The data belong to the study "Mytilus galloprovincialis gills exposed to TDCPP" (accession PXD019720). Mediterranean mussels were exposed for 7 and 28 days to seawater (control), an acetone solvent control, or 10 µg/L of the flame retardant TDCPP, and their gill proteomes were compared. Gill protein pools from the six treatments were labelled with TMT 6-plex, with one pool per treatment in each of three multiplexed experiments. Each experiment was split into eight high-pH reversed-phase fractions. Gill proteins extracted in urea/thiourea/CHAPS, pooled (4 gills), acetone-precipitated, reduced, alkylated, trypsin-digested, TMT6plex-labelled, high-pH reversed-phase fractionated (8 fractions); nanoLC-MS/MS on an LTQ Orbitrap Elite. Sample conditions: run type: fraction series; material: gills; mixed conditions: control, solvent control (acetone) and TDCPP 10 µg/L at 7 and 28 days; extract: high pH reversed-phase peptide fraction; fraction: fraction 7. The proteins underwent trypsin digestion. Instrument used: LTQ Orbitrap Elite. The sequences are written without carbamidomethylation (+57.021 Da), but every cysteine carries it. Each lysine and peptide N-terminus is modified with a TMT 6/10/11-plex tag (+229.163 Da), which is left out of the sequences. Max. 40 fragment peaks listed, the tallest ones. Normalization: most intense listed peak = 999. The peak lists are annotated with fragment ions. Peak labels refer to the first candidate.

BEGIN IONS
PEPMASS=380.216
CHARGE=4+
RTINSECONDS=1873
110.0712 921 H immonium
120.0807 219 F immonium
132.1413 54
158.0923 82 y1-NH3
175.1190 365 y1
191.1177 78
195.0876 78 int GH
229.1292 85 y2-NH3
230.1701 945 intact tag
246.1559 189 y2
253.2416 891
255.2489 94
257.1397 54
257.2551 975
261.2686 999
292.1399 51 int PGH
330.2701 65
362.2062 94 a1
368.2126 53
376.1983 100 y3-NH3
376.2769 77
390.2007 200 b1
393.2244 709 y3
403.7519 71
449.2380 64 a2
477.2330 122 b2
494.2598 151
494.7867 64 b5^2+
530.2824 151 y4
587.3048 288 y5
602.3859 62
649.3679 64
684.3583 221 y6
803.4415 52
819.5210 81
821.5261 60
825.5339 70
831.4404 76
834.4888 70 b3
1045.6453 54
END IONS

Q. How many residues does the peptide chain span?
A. The peptide is 9 residues long.

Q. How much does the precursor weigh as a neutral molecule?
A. The calculation (m/z − 1.00728) × 4 returns 1516.835 Da.

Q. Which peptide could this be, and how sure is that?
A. CSKPGHFAR
How sure: high, 99%
Other candidates: none in contention

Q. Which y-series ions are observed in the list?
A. y1, y2, y3, y4, y5 and y6.

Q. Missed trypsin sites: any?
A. No.